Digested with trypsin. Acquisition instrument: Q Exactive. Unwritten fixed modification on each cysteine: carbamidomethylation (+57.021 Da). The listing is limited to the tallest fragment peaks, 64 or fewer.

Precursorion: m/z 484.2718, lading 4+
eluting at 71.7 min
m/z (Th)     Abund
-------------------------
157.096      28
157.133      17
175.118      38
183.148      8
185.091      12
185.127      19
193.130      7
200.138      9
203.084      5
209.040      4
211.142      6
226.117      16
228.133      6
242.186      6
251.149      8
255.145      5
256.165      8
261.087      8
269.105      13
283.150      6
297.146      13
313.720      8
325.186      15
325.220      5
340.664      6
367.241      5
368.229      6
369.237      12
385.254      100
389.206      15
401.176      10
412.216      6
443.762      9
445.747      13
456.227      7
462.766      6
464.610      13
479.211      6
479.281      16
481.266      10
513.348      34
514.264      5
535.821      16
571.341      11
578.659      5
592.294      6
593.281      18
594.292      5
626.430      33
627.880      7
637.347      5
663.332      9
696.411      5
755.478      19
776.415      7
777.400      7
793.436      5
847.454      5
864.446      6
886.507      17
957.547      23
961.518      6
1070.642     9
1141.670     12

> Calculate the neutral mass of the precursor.
1933.058 Da; that is (m/z − 1.00728) times 4.

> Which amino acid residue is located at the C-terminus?
The residue is arginine (R).

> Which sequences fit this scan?
SPQVMHLALAMELKPLR
P(correct): 99%

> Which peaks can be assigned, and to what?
{"157.10": "a2", "157.13": "LA-CO internal", "175.12": "y1", "183.15": "PL-CO internal", "185.09": "b2", "185.13": "LA internal", "193.13": "y3++", "200.14": "QV-CO internal", "203.08": "AM internal", "211.14": "PL internal", "226.12": "PQ internal", "228.13": "QV internal", "242.19": "LK internal", "251.15": "HL internal", "256.17": "ALA internal", "261.09": "ME internal", "269.11": "MH internal", "313.72": "y5++", "325.19": "PQV internal", "340.66": "b6++", "367.24": "y3-H2O", "368.23": "y3-NH3", "369.24": "y6-H2O++", "385.25": "y3", "412.22": "b4", "443.76": "y7++", "456.23": "PQVM internal", "464.61": "y12+++", "479.28": "y8++", "513.35": "y4", "535.82": "y9++", "571.34": "y10++", "593.28": "PQVMH internal", "626.43": "y5", "627.88": "y11++", "696.41": "y12++", "755.48": "y6", "864.45": "b8", "886.51": "y7", "957.55": "y8", "1070.64": "y9", "1141.67": "y10"}

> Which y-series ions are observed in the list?
y1, y3, y4, y5, y6, y7, y8, y9, y10, y11 and y12.

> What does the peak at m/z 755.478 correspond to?
The annotation at m/z 755.478 is y6, which stands for the last 6 residues (ELKPLR), charge 1+.